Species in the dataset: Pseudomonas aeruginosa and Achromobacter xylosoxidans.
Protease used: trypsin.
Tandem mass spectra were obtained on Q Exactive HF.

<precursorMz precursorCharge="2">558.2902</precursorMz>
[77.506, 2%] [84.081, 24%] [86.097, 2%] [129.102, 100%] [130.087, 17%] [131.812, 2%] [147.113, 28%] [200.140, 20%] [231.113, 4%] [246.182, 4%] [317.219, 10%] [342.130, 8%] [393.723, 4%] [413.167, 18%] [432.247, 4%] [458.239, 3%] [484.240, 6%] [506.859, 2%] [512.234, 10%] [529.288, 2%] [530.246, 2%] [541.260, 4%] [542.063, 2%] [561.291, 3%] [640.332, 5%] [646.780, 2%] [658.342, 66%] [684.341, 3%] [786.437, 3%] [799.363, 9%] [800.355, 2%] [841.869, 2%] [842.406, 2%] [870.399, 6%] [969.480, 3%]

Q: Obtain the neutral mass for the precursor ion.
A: 1114.566 Da = 2 × (m/z − 1.00728).

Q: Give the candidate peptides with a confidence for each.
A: [Gln->pyro-Glu]-QFAKPEDAVK
Certainty: secure, 99%

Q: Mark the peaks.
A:
ion	m/z
y1 +K	147.113
y2 +V	246.182
y3 +A	317.219
y4 +D	432.247
y5 +E	561.291
y6 +P	658.342
y7 +K	786.437
y7^2+	393.723
b4	458.239
b6 +PE	684.341
b7 +D	799.363
b8 +A	870.399
b9 +V	969.480
y1-18	129.102
y1-17	130.087
y6-18	640.332
a2	231.113
a8	842.406
int. AK	200.140
int. PED	342.130
int. PEDA	413.167
int. PEDAV	512.234
imm K-17	84.081

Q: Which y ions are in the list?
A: y1, y2, y3, y4, y5, y6 and y7.

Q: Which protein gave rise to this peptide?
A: Cytochrome c' (P00138, Alcaligenes xylosoxydans), residues 1 to 10; the same sequence is also encoded elsewhere (other genes: 5).

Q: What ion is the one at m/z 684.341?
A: What appears at m/z 684.341 is b6, namely the first 6 residues (QFAKPE), charge 1+.

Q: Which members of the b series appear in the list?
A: b4, b6, b7, b8 and b9.